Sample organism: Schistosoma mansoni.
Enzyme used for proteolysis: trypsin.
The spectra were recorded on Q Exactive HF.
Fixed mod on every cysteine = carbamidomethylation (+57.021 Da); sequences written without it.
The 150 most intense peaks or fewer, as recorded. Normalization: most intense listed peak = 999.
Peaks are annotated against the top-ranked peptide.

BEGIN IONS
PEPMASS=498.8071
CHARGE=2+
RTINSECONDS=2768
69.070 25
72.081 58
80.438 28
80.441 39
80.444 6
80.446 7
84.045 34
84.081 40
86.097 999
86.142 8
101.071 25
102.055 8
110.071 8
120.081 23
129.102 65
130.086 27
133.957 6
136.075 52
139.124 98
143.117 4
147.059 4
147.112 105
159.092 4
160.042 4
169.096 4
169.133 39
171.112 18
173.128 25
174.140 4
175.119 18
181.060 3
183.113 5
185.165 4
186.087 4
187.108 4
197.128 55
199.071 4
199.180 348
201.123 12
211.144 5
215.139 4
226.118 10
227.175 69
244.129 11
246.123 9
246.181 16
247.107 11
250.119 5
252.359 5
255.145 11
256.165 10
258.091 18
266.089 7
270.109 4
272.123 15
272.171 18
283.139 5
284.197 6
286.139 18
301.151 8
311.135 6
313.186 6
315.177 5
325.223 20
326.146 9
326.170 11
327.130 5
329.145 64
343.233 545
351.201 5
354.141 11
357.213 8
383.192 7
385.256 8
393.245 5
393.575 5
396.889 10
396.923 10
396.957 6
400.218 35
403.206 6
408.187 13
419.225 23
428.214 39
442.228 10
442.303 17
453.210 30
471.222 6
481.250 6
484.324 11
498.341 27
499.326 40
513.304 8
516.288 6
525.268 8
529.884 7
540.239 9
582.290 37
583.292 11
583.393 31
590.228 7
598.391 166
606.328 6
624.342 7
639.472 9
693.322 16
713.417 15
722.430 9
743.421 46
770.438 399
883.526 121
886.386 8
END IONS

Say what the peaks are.
y1 +K 147.112; y2 +V 246.181; y3 +P 343.233; y4 +V 442.303; y6 +VG 598.391; y7 +D 713.417; y7 2+ 357.213; y8 +G 770.438; y9 +L 883.526; b2 +IL 227.175; b3 +G 284.197; y1-H2O 129.102; y1-NH3 130.086; y3-H2O 325.223; a2 199.180; int LG-CO 143.117; int VP-CO 169.133; int LG 171.112; int VP 197.128; int VGV 256.165; int GDV 272.123; int LGD 286.139; int GDVG 329.145; Imm-V 72.081; Imm-K-NH3 84.081; Imm-L/I 86.097

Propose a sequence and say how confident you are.
ILGDVGVPVK
Confidence in the match: confident, 99%
Probable second peptide in the scan: GVPCVVLPR, 2+, precursor 498.79. Ions: y1 175.119; y2 272.171; y3 385.256; y4 484.324; y5 583.393; y6 743.421